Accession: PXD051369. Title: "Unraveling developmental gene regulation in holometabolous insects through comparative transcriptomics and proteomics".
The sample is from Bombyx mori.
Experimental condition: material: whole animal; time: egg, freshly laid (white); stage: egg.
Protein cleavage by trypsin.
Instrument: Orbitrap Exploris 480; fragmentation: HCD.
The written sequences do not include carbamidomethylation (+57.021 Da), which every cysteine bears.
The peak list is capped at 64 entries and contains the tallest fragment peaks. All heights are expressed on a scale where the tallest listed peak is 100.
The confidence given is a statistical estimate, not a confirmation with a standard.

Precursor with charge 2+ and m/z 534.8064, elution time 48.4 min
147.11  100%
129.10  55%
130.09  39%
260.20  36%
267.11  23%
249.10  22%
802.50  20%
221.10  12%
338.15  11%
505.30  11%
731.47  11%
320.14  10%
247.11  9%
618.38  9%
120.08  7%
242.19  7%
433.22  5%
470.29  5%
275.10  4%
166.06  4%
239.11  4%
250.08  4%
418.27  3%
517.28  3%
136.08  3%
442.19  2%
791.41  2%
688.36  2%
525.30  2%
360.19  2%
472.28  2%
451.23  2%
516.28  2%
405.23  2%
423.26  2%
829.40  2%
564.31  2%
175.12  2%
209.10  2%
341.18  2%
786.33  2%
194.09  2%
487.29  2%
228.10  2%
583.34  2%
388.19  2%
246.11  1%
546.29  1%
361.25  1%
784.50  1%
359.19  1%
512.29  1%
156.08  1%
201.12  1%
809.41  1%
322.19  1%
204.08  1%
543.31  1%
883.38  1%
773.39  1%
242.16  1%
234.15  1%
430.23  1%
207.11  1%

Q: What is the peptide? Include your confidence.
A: EHALISGTIK, probability 99%

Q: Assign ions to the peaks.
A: y1-18 129.10; y1-17 130.09; y1 147.11; internal IS 201.12; internal HA 209.10; internal SGT-18 228.10; a2 239.11; y2-18 242.19; internal SGT 246.11; b2-18 249.10; y2 260.20; b2 267.11; b3-18 320.14; internal HAL 322.19; b3 338.15; internal ISGT 359.19; y3 361.25; y4 418.27; b4-18 433.22; b4 451.23; y9^2+ 470.29; y5-18 487.29; y5 505.30; b5 564.31; y6 618.38; y7 731.47; y8-18 784.50; b8-18 791.41; y8 802.50; b8 809.41